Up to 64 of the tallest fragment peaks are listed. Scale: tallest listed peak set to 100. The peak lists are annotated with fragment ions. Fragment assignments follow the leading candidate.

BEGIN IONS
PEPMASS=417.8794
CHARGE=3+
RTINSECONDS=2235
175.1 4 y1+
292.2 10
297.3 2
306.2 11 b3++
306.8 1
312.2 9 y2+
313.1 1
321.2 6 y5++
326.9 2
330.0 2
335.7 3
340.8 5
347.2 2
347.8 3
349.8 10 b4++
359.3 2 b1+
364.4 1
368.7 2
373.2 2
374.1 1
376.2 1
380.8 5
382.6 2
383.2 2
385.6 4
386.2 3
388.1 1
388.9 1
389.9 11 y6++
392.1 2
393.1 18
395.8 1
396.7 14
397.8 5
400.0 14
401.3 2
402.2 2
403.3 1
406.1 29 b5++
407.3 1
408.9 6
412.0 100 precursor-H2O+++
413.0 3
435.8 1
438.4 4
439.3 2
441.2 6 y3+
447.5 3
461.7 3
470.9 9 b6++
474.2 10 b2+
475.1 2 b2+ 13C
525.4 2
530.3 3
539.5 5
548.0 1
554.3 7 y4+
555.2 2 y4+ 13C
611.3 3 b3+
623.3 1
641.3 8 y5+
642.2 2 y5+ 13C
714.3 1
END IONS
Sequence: (+229.16)-EDHSLEHR
Match confidence: confident
Next best: none
PTMs: a TMT 6/10/11-plex tag on the N-terminus
Theoretical neutral mass: 1250.6207 Da
Precursor mass error: -3.4 ppm
Explained intensity: 61%
Precursor neutral mass: 1250.616 Da
Order taken from the database: none

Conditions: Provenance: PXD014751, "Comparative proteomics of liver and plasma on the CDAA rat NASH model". The sample comes from Rattus norvegicus. The sample: strain: Han Wistar (RjHan:WI); time: 12 weeks on diet; diet: CDAA and CSAA animals mixed in one TMT plex. Protein cleavage by trypsin. Instrument and fragmentation method: Orbitrap Fusion Lumos, CID. Fragment tolerance: 0.5 m/z.